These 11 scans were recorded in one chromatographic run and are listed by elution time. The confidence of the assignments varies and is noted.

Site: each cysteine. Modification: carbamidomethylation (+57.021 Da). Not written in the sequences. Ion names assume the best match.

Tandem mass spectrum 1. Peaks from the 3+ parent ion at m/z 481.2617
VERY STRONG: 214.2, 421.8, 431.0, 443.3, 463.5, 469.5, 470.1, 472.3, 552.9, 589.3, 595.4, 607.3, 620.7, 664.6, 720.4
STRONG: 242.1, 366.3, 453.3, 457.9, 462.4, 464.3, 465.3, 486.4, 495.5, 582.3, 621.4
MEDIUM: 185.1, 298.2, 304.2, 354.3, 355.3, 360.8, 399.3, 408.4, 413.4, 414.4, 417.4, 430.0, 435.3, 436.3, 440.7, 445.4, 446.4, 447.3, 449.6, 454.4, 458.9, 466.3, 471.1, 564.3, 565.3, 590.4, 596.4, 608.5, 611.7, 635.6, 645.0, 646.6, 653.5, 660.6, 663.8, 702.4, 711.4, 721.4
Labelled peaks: 354.3 y3 +QAK[Label:13C(6)15N(2)], 595.4 y5 +LQ, 366.3 y6++ +K[Label:13C(6)15N(2)], 431.0 y7++ +E, 495.5 y8++ +E, 552.9 y9++ +D, 620.7 y10++ +K[Label:13C(6)15N(2)], 664.6 y11++ +S, 453.3 b4, 582.3 b5 +E, 711.4 b6 +E, 185.1 b2-NH3, 564.3 b5-H2O, 565.3 b5-NH3, 596.4 y5 13C
Putative peptide: NSK[Label:13C(6)15N(2)]DEEK[Label:13C(6)15N(2)]LQQAK[Label:13C(6)15N(2)], 99%

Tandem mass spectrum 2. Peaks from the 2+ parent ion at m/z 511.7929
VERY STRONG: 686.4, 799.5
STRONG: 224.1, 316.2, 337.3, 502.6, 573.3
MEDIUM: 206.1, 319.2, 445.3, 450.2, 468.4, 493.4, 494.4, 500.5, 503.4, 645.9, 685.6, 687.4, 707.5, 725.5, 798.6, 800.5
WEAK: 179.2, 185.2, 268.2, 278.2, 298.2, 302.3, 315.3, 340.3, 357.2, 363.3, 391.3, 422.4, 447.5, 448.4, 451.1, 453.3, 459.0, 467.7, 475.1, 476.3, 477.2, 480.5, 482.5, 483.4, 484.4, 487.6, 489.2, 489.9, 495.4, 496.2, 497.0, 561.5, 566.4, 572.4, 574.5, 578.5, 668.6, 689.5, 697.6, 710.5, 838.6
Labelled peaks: 185.2 y1 +R[Label:13C(6)15N(4)], 316.2 y2 +M, 445.3 y3 +E, 573.3 y4 +Q, 686.4 y5 +I, 799.5 y6 +I, 468.4 y7++ +K[Label:13C(6)15N(2)], 224.1 b2 +SK[Label:13C(6)15N(2)], 337.3 b3 +I, 450.2 b4 +I, 578.5 b5 +Q, 707.5 b6 +E, 838.6 b7 +M, 298.2 y2-H2O, 206.1 b2-H2O, 319.2 b3-H2O, 689.5 b6-H2O, 422.4 a4, 451.1 b4 13C, 574.5 y4 13C, 687.4 y5 13C, 800.5 y6 13C
Putative peptide: SK[Label:13C(6)15N(2)]IIQEMR[Label:13C(6)15N(4)], 99%

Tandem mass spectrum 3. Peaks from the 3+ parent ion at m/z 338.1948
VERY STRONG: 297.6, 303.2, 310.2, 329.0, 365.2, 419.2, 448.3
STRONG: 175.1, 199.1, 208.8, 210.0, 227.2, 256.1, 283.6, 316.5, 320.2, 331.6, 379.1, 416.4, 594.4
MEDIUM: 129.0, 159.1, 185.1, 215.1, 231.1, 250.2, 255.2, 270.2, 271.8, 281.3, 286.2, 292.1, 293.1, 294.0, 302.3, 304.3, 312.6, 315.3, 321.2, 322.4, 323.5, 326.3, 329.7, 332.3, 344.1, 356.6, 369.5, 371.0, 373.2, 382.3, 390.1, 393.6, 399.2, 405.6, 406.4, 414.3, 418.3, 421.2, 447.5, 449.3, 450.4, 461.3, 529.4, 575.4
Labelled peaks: 185.1 y1 +R[Label:13C(6)15N(4)], 256.1 y2 +A, 419.2 y3 +Y, 303.2 y4++ +W, 331.6 y5++ +G, 382.3 y6++ +T, 250.2 b2 +K[Label:13C(6)15N(2)]L, 594.4 b5 +TGW, 297.6 b5++, 373.2 y6-H2O++, 159.1 imm W
Putative peptide: K[Label:13C(6)15N(2)]LTGWYAR[Label:13C(6)15N(4)], 98%

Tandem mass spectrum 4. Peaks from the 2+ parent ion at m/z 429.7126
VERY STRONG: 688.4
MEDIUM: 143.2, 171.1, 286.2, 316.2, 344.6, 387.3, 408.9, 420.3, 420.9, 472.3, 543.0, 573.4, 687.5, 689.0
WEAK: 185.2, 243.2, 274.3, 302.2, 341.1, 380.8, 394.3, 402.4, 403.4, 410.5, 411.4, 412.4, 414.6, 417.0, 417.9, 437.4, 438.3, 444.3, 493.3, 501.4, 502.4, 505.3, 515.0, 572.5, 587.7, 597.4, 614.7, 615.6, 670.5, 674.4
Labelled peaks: 185.2 y1 +R[Label:13C(6)15N(4)], 316.2 y2 +M, 387.3 y3 +A, 573.4 y4 +W, 688.4 y5 +D, 344.6 y5++, 394.3 y6++ +V, 171.1 b2 +AV, 286.2 b3 +D, 472.3 b4 +W, 674.4 b6 +AM, 143.2 a2, 444.3 a4, 420.9 parent-H2O++
Putative peptide: AVDWAMR[Label:13C(6)15N(4)], 99%

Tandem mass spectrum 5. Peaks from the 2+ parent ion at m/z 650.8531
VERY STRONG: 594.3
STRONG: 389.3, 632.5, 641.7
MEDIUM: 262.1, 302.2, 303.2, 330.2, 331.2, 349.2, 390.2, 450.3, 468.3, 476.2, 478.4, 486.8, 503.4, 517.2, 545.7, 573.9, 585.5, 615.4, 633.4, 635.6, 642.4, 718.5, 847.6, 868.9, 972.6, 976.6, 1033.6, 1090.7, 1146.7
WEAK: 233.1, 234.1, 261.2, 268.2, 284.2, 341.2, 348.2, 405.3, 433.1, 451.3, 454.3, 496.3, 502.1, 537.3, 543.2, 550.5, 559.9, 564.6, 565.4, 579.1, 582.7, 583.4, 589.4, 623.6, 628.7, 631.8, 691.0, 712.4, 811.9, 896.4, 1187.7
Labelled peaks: 268.2 y2 +LK[Label:13C(6)15N(2)], 405.3 y3 +H, 589.4 y5 +LA, 718.5 y6 +E, 847.6 y7 +E, 976.6 y8 +E, 1090.7 y9 +N, 1187.7 y10 +P, 594.3 y10++, 454.3 b4, 583.4 b5 +E, 712.4 b6 +E, 896.4 b8 +LA, 1033.6 b9 +H, 517.2 b9++, 1146.7 b10 +L, 585.5 y10-H2O++
Putative peptide: LPNEEELAHLK[Label:13C(6)15N(2)], 99%

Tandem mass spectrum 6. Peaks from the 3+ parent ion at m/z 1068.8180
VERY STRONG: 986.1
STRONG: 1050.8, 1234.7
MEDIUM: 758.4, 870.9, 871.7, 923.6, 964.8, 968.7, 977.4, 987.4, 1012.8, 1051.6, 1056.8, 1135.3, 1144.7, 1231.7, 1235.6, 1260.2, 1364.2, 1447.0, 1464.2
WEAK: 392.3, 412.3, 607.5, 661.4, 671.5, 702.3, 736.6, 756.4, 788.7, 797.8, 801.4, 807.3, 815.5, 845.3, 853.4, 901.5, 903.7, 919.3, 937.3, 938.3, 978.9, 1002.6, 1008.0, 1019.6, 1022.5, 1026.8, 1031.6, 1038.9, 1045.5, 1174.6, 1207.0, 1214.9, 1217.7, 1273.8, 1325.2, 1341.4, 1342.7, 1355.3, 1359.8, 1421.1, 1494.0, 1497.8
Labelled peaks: 671.5 y5, 758.4 y6 +S, 1144.7 y10, 1231.7 y11 +S, 1359.8 y12 +Q, 801.4 y14++ +NQ, 986.1 y18++, 1464.2 y26++, 1234.7 b10, 923.6 b16++, 1325.2 b24++, 1342.7 y12-NH3, 1002.6 b8-H2O, 977.4 y18-H2O++ or y18-NH3++, 1235.6 b10 13C
Putative peptide: YNSNFEK[Label:13C(6)15N(2)]EDVPNASNQQSASDLSDEELR[Label:13C(6)15N(4)], 99%

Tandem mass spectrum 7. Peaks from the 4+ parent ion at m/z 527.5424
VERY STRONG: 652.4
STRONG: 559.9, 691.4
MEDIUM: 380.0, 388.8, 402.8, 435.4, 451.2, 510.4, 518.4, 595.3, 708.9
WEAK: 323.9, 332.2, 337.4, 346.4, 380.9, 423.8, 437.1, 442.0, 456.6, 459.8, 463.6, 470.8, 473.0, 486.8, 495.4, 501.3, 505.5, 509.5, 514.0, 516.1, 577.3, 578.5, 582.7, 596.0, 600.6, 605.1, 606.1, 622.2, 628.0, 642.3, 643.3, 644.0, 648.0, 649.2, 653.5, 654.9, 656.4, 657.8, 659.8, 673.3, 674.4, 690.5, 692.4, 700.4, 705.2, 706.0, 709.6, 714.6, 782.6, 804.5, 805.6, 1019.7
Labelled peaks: nothing assigned
Putative peptide: no peptide assigned

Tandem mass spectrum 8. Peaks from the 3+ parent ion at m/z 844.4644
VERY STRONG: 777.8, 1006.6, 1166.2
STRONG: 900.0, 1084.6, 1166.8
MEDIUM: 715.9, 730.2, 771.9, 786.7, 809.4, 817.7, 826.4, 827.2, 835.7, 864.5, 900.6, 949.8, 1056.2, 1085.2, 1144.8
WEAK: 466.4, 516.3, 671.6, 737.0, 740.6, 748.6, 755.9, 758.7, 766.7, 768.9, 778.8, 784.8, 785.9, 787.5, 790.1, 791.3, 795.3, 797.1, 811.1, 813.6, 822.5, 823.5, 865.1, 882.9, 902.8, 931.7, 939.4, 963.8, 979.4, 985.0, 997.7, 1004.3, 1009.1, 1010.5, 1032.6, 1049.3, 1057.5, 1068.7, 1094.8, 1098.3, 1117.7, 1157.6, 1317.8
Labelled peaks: 864.5 y15++, 900.0 y16++ +A, 949.8 y17++ +V, 1006.6 y18++ +N, 1056.2 y19++ +V, 1084.6 y20++ +G, 1166.2 y21++ +Y, 777.8 y21+++, 827.2 y14-H2O++
Putative peptide: TVYGVNVAGVLWGIQAAHEQFK[Label:13C(6)15N(2)]K[Label:13C(6)15N(2)], 90%

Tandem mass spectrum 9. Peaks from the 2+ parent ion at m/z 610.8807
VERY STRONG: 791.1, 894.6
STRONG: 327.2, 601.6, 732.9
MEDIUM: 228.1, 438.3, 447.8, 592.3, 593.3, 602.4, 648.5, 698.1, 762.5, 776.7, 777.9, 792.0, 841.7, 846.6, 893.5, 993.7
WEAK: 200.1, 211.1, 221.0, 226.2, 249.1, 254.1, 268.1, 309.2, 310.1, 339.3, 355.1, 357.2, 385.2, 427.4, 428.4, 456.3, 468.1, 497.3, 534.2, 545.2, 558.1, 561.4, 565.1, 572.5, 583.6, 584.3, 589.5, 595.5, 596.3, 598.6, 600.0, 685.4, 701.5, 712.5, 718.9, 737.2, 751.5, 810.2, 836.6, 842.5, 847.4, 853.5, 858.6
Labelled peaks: nothing assigned
Putative peptide: no peptide assigned

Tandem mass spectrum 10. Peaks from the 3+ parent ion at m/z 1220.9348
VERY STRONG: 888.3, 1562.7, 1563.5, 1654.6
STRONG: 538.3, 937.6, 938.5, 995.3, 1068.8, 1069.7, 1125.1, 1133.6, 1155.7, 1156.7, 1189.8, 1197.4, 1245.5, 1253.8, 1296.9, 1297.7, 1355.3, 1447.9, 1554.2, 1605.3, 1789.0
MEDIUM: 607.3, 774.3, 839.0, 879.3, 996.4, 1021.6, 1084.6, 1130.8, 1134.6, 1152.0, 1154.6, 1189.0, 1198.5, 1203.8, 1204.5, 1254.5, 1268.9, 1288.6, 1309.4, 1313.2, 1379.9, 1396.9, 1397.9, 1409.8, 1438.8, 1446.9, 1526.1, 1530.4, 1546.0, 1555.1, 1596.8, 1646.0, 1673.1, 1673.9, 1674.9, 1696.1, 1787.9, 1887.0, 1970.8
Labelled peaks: 1155.7 y10, 1268.9 y11 +L, 1396.9 y12 +Q, 1526.1 y13 +E, 1673.1 y14 +F, 1787.9 y15 +D, 1887.0 y16 +V, 1562.7 y27++, 1154.6 y30+++ +EAH, 538.3 b5, 1409.8 b13, 774.3 b14++ +H, 888.3 b16++ +EV, 937.6 b17++ +V, 995.3 b18++ +D, 1197.4 b21++ +FEQ, 1253.8 b22++ +L, 1296.9 b23++ +S, 1446.9 b26++ +NGQ, 1447.9 y25-H2O++, 1068.8 b19++ or y9, 1156.7 y10 13C, 1397.9 y12 13C
Putative peptide: SIEAHPNATVQFNHEVVDFEQLSNGQWEVTVK[Label:13C(6)15N(2)], 90%

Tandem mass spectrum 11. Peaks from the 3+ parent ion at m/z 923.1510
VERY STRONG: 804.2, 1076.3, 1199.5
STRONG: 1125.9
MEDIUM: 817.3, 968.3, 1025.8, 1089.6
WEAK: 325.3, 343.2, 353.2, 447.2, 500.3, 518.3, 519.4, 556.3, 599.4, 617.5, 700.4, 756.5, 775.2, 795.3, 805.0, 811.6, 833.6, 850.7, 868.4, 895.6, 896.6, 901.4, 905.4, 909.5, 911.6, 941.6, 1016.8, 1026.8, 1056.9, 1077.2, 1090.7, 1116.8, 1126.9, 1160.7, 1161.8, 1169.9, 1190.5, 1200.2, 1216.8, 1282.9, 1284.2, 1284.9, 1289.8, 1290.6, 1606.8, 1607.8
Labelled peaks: 941.6 y8, 968.3 y17++, 1025.8 y18++ +D, 1076.3 y19++ +T, 1125.9 y20++ +V, 1199.5 y21++ +F, 518.3 b5, 617.5 b6 +V, 353.2 b4-H2O, 500.3 b5-H2O, 599.4 b6-H2O, 519.4 b5 13C
Putative peptide: EAGIFVTDVPQEAQILDSAYSEIK[Label:13C(6)15N(2)]K[Label:13C(6)15N(2)], 90%

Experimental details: Sample: Staphylococcus aureus subsp. aureus str. Newman. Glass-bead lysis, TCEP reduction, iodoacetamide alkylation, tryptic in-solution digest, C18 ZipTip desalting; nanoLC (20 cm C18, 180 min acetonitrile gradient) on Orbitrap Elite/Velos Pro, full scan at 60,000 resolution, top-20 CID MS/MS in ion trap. Digestion protease: trypsin. Dissociation method: CID. The fragment scans are low resolution (about ±0.5 m/z).